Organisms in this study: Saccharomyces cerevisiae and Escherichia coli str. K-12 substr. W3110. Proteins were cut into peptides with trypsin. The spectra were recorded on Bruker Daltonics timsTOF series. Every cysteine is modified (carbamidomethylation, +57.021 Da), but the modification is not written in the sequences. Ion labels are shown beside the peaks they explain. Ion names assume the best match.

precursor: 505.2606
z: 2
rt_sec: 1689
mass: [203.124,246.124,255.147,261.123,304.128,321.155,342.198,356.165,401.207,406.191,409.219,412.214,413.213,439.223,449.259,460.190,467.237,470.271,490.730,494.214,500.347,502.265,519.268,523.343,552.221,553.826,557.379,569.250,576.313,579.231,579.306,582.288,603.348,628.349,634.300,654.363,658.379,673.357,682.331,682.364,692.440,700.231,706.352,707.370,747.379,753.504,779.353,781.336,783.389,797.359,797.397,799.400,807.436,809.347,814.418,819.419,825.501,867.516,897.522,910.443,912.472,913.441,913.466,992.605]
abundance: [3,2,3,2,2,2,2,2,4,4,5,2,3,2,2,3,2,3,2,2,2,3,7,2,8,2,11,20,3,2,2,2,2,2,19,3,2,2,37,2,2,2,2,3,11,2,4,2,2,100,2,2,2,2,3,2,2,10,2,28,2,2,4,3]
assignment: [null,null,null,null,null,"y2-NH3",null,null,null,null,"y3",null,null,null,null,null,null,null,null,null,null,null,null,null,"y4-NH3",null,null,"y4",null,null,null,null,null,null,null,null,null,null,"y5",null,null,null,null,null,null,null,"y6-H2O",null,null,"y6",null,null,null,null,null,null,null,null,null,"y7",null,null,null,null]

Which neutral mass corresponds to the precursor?
1008.507 Da, found by subtracting 1.00728 from the m/z and multiplying the difference by 2.

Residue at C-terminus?
Y, tyrosine.

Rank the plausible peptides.
VLDICARY, 0.99

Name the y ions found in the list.
y3, y4, y5, y6 and y7.